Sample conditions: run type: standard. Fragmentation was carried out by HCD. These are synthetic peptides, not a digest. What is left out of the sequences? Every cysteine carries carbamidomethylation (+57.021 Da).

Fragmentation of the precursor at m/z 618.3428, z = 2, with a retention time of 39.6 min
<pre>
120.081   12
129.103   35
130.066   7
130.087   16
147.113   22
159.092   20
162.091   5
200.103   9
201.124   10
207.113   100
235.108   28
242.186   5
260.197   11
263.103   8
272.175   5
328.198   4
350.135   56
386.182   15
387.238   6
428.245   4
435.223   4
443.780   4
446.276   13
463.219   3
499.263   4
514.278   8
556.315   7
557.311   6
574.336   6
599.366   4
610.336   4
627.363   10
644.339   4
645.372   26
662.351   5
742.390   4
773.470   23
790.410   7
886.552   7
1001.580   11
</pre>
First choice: SFDIKAQWLK (secure, 99%)
Mods: none
Molecular formula: C59H90N14O15
Calculated monoisotopic mass: 1234.6710 Da
Peak annotations: 147.113: y1+, 260.197: y2+, 446.276: y3+, 574.336: y4+, 645.372: y5+, 773.470: y6+, 387.238: y6++, 886.552: y7+, 443.780: y7++, 1001.580: y8+, 235.108: b2+, 350.135: b3+, 463.219: b4+, 662.351: b6+, 790.410: b7+, 129.103: y1-H2O+, 130.087: y1-NH3+, 242.186: y2-H2O+, 557.311: y4-NH3+, 644.339: b6-H2O+, 207.113: a2+, 435.223: a4+, 200.103: int(AQ), 263.103: int(FD), 328.198: int(KAQ), 386.182: int(AQW), 514.278: int(KAQW), 120.081: immonium F, 159.092: immonium W